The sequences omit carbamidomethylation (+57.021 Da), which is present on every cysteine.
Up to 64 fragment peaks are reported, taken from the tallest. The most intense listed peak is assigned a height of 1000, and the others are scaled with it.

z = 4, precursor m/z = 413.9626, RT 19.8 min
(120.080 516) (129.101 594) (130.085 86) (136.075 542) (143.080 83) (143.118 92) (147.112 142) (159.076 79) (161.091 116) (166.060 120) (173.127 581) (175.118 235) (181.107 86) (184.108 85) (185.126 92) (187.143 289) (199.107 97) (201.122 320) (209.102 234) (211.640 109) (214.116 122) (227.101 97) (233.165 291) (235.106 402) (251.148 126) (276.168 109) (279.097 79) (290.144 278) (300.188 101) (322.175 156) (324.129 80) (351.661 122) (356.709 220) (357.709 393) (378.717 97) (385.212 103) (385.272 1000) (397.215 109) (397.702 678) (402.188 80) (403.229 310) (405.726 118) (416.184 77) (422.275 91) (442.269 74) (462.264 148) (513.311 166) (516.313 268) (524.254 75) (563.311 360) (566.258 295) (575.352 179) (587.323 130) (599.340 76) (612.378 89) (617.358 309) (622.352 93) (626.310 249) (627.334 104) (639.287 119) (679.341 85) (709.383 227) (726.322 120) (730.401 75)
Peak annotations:
147.112	y1 +K
422.275	y3 +FK
211.640	y3++
622.352	y5 +AE
709.383	y6 +S
462.264	y8++ +TL
209.102	b2 +AH
324.129	b3 +D
416.184	b7++
129.101	y1-H2O
130.085	y1-NH3
403.229	y7-NH3++
181.107	a2
120.080	immonium F
136.075	immonium Y
First choice: AHDDKYTLSAEFKK
Assignment confidence: confident
Molecular formula: C74H113N19O24
Cleavages seen: 8 of 13
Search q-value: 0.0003
Source protein: Signal peptidase complex subunit 2 (spcs-2, Q9XWW1)
Protein positions: 123-136
Order taken from the database: A1-H2, D4-Y6, A10-E11, F12-K13

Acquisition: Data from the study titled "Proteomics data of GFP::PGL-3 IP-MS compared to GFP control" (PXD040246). The analysed material came from Caenorhabditis elegans. Conditions of this sample: material: embryos; treatment: heat stress (26 °C); extract: GFP-Trap immunoprecipitation. Enzymatic digestion was performed using trypsin. MS instrument: Orbitrap Exploris 480 | fragmentation: HCD.